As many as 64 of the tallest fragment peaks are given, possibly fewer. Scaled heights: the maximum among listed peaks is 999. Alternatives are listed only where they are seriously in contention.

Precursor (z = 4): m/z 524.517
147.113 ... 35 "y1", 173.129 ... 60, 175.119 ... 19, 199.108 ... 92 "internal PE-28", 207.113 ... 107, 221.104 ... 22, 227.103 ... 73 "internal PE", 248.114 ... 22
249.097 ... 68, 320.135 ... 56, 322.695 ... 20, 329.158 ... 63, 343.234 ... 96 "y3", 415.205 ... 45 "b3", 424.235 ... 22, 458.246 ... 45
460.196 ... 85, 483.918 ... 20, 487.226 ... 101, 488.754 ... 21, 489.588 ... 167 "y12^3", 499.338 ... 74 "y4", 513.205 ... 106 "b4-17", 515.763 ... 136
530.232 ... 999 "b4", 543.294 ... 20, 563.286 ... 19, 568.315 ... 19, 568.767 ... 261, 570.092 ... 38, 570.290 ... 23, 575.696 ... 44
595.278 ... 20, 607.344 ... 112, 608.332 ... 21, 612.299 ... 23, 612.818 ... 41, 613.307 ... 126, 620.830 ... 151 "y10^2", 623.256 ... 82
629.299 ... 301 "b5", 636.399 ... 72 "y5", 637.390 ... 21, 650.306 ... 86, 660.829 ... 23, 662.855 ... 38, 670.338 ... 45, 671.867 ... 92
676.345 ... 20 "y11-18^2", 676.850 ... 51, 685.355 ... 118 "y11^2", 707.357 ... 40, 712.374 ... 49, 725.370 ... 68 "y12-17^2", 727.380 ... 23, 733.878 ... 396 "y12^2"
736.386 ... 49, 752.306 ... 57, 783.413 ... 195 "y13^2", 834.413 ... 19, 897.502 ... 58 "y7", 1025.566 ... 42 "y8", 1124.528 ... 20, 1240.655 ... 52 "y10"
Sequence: (carb)-RNTDVPESQQNFHRPVK, 0.99
Calculated mass: 2094.0355 Da | Intensity explained: 58% | Cleavages seen: 11 of 16 | Observed mass: 2094.039 Da | Residues the ladder does not order: R1-T3, S8-Q9, N11-F12, P15-V16

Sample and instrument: Material from Homo sapiens was analysed. Proteolysis: trypsin. Fragmentation mode: HCD.